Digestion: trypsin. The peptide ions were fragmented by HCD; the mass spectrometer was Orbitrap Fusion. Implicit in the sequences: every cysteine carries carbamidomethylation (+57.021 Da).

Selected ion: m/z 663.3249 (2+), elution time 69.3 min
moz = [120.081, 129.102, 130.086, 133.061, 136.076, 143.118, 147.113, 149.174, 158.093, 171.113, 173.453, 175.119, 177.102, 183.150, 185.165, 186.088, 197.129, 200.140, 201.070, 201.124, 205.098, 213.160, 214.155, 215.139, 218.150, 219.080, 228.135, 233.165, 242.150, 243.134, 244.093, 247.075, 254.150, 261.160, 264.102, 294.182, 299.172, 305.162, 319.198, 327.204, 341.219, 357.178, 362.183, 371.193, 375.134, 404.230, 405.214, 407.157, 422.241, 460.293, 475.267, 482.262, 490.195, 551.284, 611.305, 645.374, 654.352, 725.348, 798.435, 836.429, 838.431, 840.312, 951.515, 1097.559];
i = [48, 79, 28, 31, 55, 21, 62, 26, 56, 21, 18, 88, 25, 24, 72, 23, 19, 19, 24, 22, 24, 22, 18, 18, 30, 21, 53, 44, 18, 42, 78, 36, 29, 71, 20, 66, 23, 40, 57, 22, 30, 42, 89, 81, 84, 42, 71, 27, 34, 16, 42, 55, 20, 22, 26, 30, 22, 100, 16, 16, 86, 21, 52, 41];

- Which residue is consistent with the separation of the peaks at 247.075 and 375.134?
  Observed 128.059, residue mass 128.059, matched to glutamine (Q).

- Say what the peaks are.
  * 147.113 = y(1)+
* 218.150 = y(2)+
* 319.198 = y(3)+
* 482.262 = y(4)+
* 611.305 = y(5)+
* 725.348 = y(6)+
* 838.431 = y(7)+
* 951.515 = y(8)+
* 247.075 = b(2)+
* 375.134 = b(3)+
* 129.102 = y(1)-H2O+
* 130.086 = y(1)-NH3+
* 200.140 = y(2)-H2O+
* 201.124 = y(2)-NH3+
* 219.080 = a(2)+
* 341.219 = LIN internal
* 357.178 = N(+0.98)QL internal
* 407.157 = NEY internal
* 136.076 = immonium Y

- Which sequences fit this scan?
  MN(+0.98)QLINEYTAK
Certainty: 0.98
Could also be: nothing close

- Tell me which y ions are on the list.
  y1, y2, y3, y4, y5, y6, y7 and y8.

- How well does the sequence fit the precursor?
  The m/z calculates to 663.3239, so the error is +1.5 ppm.

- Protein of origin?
  Glutaconyl-CoA decarboxylase subunit alpha (gcdA, D5RC23), residues 514 to 524.